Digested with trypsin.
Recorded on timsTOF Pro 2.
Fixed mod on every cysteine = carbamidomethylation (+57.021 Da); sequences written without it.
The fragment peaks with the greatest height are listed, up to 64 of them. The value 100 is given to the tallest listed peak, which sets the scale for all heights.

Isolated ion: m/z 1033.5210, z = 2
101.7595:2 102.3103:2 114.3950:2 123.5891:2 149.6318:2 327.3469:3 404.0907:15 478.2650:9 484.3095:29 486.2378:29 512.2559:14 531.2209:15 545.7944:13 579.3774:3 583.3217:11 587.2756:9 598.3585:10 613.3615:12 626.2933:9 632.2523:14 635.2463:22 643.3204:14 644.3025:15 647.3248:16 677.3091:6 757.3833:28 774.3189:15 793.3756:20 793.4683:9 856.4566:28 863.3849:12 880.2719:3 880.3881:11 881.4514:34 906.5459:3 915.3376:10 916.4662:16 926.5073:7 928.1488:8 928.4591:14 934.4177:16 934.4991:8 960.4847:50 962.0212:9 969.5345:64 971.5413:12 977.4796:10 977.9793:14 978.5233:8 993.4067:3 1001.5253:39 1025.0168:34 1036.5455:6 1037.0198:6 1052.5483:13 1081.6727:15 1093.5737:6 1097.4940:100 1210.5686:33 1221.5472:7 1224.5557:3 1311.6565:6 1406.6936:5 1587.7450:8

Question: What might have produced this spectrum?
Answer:
* IPM[Oxidation]GATGIVIPHWTGDVSAQ: 0.99

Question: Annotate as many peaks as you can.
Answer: {"486.2378": "b5", "531.2209": "int PM[Oxidation]GATG", "587.2756": "b6", "626.2933": "b7-H2O", "644.3025": "b7", "677.3091": "y7", "757.3833": "b8", "856.4566": "b9", "863.3849": "y8", "881.4514": "b17^2", "928.4591": "y18^2", "960.4847": "b19^2", "969.5345": "b10", "1025.0168": "precursor-NH3^2", "1097.4940": "y10", "1210.5686": "y11"}

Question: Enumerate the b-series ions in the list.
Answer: b5, b6, b7, b8, b9, b10, b17 and b19.

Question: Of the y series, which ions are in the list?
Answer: y7, y8, y10, y11 and y18.

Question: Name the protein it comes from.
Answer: Major capsid protein (14, Q9B0A7), residues 47 to 66.